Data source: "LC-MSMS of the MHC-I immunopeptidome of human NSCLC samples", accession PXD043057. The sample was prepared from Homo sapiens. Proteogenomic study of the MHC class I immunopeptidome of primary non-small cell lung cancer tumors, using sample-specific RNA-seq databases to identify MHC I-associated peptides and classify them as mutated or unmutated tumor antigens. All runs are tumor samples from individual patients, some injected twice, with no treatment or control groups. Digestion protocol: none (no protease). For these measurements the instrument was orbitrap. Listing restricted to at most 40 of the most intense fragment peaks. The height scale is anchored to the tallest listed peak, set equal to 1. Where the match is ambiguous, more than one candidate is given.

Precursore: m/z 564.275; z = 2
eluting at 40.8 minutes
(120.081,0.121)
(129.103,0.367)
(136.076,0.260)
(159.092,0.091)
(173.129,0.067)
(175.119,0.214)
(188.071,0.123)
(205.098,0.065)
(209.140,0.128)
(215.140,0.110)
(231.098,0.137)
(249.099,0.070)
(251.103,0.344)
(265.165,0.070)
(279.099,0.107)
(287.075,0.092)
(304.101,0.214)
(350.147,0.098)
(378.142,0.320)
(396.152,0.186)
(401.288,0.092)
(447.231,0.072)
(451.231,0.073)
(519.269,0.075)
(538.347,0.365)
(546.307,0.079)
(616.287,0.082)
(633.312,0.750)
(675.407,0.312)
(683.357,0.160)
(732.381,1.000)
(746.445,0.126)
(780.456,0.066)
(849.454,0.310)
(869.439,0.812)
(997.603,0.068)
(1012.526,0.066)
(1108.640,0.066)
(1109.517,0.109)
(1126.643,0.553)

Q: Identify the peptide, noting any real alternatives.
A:
1. DYCAHHLIR (99%)

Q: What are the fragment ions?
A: 175.119 is y1; 401.288 is y3; 538.347 is y4; 675.407 is y5; 746.445 is y6; 849.454 is y7; 1012.526 is y8; 279.099 is b2; 251.103 is a2; 136.076 is imm Y

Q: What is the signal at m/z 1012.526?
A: The ion at m/z 1012.526 is y8, corresponding to the last 8 residues (YCAHHLIR), charge 1+.

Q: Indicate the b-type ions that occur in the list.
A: b2.

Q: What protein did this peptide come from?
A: NADH dehydrogenase [ubiquinone] 1 beta subcomplex subunit 7 (NDUFB7, P17568), residues 57 to 65.